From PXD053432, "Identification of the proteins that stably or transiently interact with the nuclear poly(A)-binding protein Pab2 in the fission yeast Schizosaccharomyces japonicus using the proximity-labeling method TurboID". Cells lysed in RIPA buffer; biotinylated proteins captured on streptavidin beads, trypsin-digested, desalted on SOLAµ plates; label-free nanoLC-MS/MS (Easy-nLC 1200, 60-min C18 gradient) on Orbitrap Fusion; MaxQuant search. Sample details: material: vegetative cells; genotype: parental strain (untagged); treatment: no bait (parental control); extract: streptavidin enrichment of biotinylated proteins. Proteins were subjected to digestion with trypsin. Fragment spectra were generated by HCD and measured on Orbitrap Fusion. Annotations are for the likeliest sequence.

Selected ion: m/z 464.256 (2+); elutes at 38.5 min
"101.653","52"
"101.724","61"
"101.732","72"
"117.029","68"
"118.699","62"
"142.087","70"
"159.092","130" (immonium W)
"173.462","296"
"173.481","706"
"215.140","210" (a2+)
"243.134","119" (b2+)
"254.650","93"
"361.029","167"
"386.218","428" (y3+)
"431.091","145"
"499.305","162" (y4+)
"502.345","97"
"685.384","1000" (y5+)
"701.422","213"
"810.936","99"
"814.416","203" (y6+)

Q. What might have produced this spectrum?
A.
#1 IEWLPNR (almost certain)

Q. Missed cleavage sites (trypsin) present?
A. Zero missed sites.